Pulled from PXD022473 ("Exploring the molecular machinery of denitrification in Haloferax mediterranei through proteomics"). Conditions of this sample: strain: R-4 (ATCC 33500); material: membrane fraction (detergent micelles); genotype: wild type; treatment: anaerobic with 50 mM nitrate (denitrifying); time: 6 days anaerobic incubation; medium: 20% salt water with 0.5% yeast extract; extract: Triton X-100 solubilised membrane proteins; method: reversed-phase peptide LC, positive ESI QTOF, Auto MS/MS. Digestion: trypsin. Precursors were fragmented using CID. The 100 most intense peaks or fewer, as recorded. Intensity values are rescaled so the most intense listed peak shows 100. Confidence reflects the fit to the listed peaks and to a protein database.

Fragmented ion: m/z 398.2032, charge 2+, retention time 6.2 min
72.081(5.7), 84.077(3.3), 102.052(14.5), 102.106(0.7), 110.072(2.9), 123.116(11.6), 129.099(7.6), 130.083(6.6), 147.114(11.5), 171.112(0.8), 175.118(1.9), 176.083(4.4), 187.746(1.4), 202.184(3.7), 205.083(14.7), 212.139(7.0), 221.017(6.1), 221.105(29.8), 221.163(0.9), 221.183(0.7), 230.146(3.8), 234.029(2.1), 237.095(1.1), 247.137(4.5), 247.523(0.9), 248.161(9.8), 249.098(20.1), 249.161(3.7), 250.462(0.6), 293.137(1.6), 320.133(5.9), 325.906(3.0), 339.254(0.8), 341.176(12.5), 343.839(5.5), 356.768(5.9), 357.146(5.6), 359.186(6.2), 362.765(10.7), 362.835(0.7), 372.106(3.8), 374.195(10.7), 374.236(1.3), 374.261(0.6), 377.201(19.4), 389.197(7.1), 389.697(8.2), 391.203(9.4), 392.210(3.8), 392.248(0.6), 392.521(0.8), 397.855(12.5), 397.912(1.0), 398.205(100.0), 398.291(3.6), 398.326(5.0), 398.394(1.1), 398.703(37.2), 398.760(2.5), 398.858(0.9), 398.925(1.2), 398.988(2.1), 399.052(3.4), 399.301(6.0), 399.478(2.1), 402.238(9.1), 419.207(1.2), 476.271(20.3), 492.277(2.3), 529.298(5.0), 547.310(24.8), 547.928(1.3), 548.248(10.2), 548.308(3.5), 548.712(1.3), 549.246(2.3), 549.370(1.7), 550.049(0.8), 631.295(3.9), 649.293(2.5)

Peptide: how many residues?
7 amino acid residues.

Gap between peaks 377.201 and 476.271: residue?
A difference of 99.070 is observed; it matches valine (V), residue mass 99.068.

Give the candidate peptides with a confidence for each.
[Gln->pyro-Glu]-QHAVETK
Confidence: confident
Lower-ranked matches: none close

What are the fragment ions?
imm V 72.081; imm H 110.072; y1 147.114; internal AV 171.112; a2 221.105; y2-18 230.146; y2 248.161; b2 249.098; b3 320.133; y3-18 359.186; y3 377.201; prec-18(2+) 389.197; prec-17(2+) 389.697; prec(2+) 398.205; b4 419.207; y4 476.271; y5-18 529.298; y5 547.310; b5 548.248; b5 isotope 549.246; b6-18 631.295; b6 649.293